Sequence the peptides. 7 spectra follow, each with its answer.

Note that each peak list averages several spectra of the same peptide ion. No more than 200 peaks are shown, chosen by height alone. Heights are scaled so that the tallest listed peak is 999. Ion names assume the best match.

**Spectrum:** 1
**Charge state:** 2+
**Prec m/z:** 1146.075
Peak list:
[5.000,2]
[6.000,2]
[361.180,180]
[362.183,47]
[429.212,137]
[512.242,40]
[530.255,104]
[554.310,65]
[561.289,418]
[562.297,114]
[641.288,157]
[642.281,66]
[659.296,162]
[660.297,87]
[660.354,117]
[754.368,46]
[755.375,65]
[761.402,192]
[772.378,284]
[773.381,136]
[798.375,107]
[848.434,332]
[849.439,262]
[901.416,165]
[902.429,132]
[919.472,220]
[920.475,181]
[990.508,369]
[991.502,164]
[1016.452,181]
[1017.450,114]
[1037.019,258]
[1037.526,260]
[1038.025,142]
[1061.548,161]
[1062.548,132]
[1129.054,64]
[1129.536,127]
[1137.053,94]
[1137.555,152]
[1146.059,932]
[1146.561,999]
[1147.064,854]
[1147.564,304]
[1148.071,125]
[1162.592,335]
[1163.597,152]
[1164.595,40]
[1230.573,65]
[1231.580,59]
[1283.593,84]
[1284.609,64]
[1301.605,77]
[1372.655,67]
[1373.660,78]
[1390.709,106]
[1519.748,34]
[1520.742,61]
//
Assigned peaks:
m/z 361.180: y3
m/z 362.183: y3 iso1
m/z 429.212: b4
m/z 512.242: b5-18
m/z 530.255: b5
m/z 554.310: internal PITEI
m/z 561.289: y5
m/z 562.297: y5 iso1
m/z 641.288: b6-18
m/z 642.281: b6-18 iso1
m/z 659.296: b6
m/z 660.297: b6 iso1
m/z 660.354: y6
m/z 754.368: b7-18
m/z 761.402: y7
m/z 772.378: b7
m/z 773.381: b7 iso1
m/z 848.434: y8
m/z 849.439: y8 iso1
m/z 901.416: b8
m/z 902.429: b8 iso1
m/z 919.472: y9
m/z 920.475: y9 iso1
m/z 990.508: y10
m/z 991.502: y10 iso1
m/z 1016.452: b9
m/z 1017.450: b9 iso1
m/z 1037.019: y20(2+)
m/z 1037.526: y20(2+) iso1
m/z 1038.025: y20(2+) iso2
m/z 1061.548: y11
m/z 1062.548: y11 iso1
m/z 1129.536: b10
m/z 1137.053: p-18(2+)
m/z 1137.555: p-17(2+)
m/z 1146.059: p(2+)
m/z 1146.561: p(2+) iso1
m/z 1147.064: p(2+) iso2
m/z 1147.564: p(2+) iso3
m/z 1162.592: y12
m/z 1163.597: y12 iso1
m/z 1164.595: y12 iso2
m/z 1230.573: b11
m/z 1231.580: b11 iso1
m/z 1283.593: b12-18
m/z 1284.609: b12-18 iso1
m/z 1301.605: b12
m/z 1372.655: b13
m/z 1373.660: y14-17
m/z 1390.709: y14
m/z 1519.748: y15
m/z 1520.742: y15 iso1
Candidate: MSPITEIEDITAAASTVTVDAR
Conf.: 99%
Other possibilities: none
Monoisotopic mass: 2290.1362 Da
Matched intensity: 97%

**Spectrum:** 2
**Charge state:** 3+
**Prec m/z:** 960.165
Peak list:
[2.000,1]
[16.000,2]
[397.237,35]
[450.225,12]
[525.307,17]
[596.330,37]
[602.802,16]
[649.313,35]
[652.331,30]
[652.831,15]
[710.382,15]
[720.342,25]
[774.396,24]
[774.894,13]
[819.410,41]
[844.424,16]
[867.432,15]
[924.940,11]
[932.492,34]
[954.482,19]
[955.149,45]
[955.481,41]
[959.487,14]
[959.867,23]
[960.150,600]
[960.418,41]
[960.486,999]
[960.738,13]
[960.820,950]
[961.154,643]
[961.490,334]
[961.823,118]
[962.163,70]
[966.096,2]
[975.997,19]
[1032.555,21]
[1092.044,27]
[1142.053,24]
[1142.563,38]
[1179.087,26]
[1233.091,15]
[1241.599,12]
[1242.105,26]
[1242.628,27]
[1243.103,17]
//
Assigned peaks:
m/z 397.237: b4
m/z 525.307: b5
m/z 596.330: b6
m/z 602.802: b11(2+)
m/z 649.313: y7
m/z 652.331: b12(2+)
m/z 652.831: b12(2+) iso1
m/z 720.342: y8
m/z 774.396: b14(2+)
m/z 774.894: b14(2+) iso1
m/z 819.410: y9
m/z 932.492: y10
m/z 954.482: p-17(3+)
m/z 960.150: p(3+)
m/z 960.486: p(3+) iso1
m/z 960.820: p(3+) iso2
m/z 961.154: p(3+) iso3
m/z 1142.053: y22(2+)
m/z 1142.563: b22-17(2+)
m/z 1233.091: y24-17(2+)
m/z 1241.599: y24(2+)
m/z 1242.105: y24(2+) iso1
m/z 1242.628: y13-18
Candidate: PSLVQATC(+57.02)IPHVLMANDVIVAAETGSGK
Conf.: 90%
Other possibilities: none
Monoisotopic mass: 2877.4728 Da
Matched intensity: 81%

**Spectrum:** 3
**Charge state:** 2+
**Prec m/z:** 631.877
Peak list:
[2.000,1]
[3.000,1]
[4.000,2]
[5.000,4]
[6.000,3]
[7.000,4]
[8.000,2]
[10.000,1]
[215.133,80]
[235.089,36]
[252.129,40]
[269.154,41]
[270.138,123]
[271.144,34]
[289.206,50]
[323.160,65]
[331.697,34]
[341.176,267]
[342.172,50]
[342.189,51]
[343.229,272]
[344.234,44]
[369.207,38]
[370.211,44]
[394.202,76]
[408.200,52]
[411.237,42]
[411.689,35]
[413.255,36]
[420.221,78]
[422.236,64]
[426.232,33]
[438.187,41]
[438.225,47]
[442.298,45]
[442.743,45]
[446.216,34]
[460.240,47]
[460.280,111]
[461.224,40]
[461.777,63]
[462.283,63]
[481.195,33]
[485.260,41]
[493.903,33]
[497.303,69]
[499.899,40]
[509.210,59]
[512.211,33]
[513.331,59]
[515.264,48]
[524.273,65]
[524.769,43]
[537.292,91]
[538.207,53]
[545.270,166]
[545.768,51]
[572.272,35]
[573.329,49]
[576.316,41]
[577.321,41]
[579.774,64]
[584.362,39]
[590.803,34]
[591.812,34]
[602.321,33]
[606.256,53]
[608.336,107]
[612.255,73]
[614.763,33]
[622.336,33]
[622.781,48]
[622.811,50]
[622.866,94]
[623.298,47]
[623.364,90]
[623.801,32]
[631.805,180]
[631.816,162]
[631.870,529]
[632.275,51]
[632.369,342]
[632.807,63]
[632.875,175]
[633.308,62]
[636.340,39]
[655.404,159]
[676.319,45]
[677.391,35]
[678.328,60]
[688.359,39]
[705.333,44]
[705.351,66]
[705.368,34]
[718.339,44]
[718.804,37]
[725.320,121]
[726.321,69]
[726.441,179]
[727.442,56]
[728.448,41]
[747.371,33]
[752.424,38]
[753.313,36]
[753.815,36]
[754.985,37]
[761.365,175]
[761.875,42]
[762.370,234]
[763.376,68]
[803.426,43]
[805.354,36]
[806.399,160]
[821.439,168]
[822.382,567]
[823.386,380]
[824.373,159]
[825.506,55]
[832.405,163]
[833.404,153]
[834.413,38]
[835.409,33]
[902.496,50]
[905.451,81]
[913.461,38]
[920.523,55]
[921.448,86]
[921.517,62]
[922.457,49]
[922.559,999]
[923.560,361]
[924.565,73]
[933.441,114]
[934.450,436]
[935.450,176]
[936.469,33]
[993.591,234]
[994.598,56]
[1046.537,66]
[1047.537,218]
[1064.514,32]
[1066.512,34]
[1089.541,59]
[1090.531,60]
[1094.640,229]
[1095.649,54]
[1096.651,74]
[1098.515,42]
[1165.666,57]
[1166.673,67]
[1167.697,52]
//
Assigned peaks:
m/z 252.129: b3-18
m/z 270.138: b3
m/z 271.144: b3 iso1
m/z 323.160: b4-18
m/z 341.176: b4
m/z 343.229: y3
m/z 344.234: y3 iso1
m/z 369.207: internal TAPV
m/z 413.255: y9(2+)
m/z 420.221: b5-18
m/z 438.225: b5
m/z 442.298: y4
m/z 461.777: y10(2+)
m/z 462.283: y10(2+) iso1
m/z 497.303: y11(2+)
m/z 513.331: y5
m/z 537.292: b6
m/z 584.362: y6
m/z 608.336: b7
m/z 622.866: p-18(2+)
m/z 623.364: p-18(2+) iso1
m/z 631.870: p(2+)
m/z 632.369: p(2+) iso1
m/z 632.875: p(2+) iso2
m/z 655.404: y7
m/z 726.441: y8
m/z 727.442: y8 iso1
m/z 728.448: y8 iso2
m/z 803.426: b10-18
m/z 821.439: b10
m/z 825.506: y9
m/z 902.496: b11-18
m/z 920.523: b11
m/z 921.517: b11 iso1
m/z 922.559: y10
m/z 923.560: y10 iso1
m/z 924.565: y10 iso2
m/z 993.591: y11
m/z 994.598: y11 iso1
m/z 1094.640: y12
m/z 1095.649: y12 iso1
m/z 1165.666: y13
m/z 1166.673: y13 iso1
Candidate: PATAPVAAAAVPVK
Conf.: 99%
Other possibilities: none
Monoisotopic mass: 1261.7394 Da
Matched intensity: 43%

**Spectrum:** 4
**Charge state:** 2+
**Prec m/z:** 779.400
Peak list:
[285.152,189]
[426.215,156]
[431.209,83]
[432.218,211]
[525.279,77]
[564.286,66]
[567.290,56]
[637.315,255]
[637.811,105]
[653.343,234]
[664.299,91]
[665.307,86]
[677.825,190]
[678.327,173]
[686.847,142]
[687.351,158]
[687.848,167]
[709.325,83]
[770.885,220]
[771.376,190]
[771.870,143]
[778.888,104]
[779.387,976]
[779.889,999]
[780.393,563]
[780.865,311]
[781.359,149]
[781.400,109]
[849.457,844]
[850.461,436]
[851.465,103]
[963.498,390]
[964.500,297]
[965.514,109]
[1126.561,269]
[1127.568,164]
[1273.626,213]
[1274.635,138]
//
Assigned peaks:
m/z 285.152: b3
m/z 426.215: y3
m/z 432.218: b4
m/z 525.279: y4
m/z 637.315: y10(2+)
m/z 637.811: y10(2+) iso1
m/z 653.343: y5
m/z 686.847: y11(2+)
m/z 687.351: y11(2+) iso1
m/z 687.848: y11(2+) iso2
m/z 709.325: b6
m/z 779.387: p(2+)
m/z 779.889: p(2+) iso1
m/z 780.393: p(2+) iso2
m/z 849.457: y7
m/z 850.461: y7 iso1
m/z 851.465: y7 iso2
m/z 963.498: y8
m/z 964.500: y8 iso1
m/z 965.514: y8 iso2
m/z 1126.561: y9
m/z 1127.568: y9 iso1
m/z 1273.626: y10
m/z 1274.635: y10 iso1
Candidate: NAVFYNPVQVHNR
Conf.: 99%
Other possibilities: none
Monoisotopic mass: 1556.7848 Da
Matched intensity: 79%

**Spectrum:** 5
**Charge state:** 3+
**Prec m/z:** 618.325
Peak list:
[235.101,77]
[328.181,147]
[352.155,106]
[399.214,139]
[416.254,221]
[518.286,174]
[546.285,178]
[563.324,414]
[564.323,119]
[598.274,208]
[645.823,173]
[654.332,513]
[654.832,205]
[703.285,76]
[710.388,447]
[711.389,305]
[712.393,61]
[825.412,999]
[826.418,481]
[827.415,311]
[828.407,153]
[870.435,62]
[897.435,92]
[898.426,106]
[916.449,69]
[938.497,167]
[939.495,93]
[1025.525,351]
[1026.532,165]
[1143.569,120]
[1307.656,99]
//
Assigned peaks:
m/z 328.181: b3
m/z 352.155: internal FFG
m/z 399.214: b4
m/z 416.254: y4
m/z 518.286: a5
m/z 546.285: b5
m/z 563.324: y5
m/z 564.323: y5 iso1
m/z 598.274: internal PGQSID
m/z 645.823: y12-17(2+)
m/z 654.332: y12(2+)
m/z 654.832: y12(2+) iso1
m/z 710.388: y6
m/z 711.389: y6 iso1
m/z 712.393: y6 iso2
m/z 825.412: y7
m/z 826.418: y7 iso1
m/z 827.415: y7 iso2
m/z 828.407: b8
m/z 870.435: y16(2+)
m/z 897.435: b9-18
m/z 898.426: b9-17
m/z 938.497: y8
m/z 939.495: y8 iso1
m/z 1025.525: y9
m/z 1026.532: y9 iso1
m/z 1307.656: y12
Candidate: LVDAFPGQSIDFFGALR
Conf.: 99%
Other possibilities: none
Monoisotopic mass: 1851.9519 Da
Matched intensity: 95%

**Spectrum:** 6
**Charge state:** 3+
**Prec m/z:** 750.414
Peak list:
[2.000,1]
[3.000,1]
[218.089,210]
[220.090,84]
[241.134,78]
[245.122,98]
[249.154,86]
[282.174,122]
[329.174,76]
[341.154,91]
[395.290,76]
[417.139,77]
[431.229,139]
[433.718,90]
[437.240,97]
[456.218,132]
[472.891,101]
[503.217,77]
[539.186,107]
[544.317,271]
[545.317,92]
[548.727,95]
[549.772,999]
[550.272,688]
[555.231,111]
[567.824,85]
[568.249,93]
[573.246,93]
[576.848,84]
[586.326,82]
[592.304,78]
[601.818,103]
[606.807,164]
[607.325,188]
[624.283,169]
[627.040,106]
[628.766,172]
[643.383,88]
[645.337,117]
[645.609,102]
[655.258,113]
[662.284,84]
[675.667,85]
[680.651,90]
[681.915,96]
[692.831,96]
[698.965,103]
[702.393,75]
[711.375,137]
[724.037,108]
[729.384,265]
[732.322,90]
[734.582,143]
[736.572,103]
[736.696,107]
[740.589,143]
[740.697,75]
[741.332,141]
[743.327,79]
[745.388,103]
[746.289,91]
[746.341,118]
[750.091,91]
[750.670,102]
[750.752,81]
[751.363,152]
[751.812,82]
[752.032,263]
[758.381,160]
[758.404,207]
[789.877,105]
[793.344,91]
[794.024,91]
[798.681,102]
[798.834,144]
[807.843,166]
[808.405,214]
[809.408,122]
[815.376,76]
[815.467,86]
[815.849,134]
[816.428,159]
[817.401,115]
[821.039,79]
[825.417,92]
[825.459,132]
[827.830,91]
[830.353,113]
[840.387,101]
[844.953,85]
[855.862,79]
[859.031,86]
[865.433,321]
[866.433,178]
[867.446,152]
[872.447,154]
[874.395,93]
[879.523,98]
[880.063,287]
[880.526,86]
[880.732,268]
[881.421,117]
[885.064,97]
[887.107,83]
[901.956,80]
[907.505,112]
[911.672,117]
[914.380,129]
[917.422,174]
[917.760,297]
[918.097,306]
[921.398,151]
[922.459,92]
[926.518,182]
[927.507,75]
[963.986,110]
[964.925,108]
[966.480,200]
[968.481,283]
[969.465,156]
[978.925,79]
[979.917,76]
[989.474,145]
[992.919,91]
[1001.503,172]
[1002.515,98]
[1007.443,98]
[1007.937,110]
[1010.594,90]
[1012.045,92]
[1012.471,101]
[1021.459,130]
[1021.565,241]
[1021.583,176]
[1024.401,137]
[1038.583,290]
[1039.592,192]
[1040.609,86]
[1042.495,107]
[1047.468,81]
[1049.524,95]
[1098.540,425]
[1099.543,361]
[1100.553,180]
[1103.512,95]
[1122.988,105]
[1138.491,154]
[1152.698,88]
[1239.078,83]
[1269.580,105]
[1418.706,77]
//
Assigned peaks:
m/z 431.229: y3
m/z 503.217: internal TSQW
m/z 544.317: y4
m/z 545.317: y4 iso1
m/z 549.772: y9(2+)
m/z 550.272: y9(2+) iso1
m/z 555.231: internal PENDV
m/z 643.383: y5
m/z 711.375: b6-18
m/z 729.384: b6
m/z 758.404: y6
m/z 844.953: y14-18(2+)
m/z 872.447: y7
m/z 907.505: b8-18
m/z 1001.503: y8
m/z 1002.515: y8 iso1
m/z 1010.594: a9
m/z 1021.565: b9-17
m/z 1038.583: b9
m/z 1039.592: b9 iso1
m/z 1040.609: b9 iso2
m/z 1098.540: y9
m/z 1099.543: y9 iso1
m/z 1100.553: y9 iso2
Candidate: LLTSQWPVLLPENDVLQQR
Conf.: 99%
Other possibilities: none
Monoisotopic mass: 2248.2216 Da
Matched intensity: 27%

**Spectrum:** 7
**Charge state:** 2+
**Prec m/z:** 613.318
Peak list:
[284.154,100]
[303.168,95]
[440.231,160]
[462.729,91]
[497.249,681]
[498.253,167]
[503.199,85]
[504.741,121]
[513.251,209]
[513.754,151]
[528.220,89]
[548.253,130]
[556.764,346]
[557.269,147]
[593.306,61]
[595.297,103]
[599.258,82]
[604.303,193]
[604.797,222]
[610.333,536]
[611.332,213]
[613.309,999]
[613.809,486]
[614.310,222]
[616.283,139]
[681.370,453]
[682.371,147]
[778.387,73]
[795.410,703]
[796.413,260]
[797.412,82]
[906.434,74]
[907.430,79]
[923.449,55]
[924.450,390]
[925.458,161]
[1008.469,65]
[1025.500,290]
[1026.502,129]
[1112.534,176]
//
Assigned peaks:
m/z 284.154: b3-18
m/z 303.168: y2
m/z 440.231: y3
m/z 462.729: y8(2+)
m/z 497.249: y4
m/z 498.253: y4 iso1
m/z 504.741: y9-17(2+)
m/z 513.251: y9(2+)
m/z 513.754: y9(2+) iso1
m/z 528.220: b5-17
m/z 548.253: y10-17(2+)
m/z 556.764: y10(2+)
m/z 557.269: y10(2+) iso1
m/z 593.306: y5-17
m/z 599.258: b6-17
m/z 604.303: p-18(2+)
m/z 604.797: p-17(2+)
m/z 610.333: y5
m/z 611.332: y5 iso1
m/z 613.309: p(2+)
m/z 613.809: p(2+) iso1
m/z 614.310: p(2+) iso2
m/z 616.283: b6
m/z 681.370: y6
m/z 682.371: y6 iso1
m/z 778.387: y7-17
m/z 795.410: y7
m/z 796.413: y7 iso1
m/z 797.412: y7 iso2
m/z 907.430: y8-17
m/z 923.449: b9
m/z 924.450: y8
m/z 925.458: y8 iso1
m/z 1008.469: y9-17
m/z 1025.500: y9
m/z 1026.502: y9 iso1
m/z 1112.534: y10
Candidate: LSTENALGHQR
Conf.: 99%
Other possibilities: none
Monoisotopic mass: 1224.6211 Da
Matched intensity: 97%

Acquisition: Source species: Zea mays. Tandem mass spectra were obtained by CID.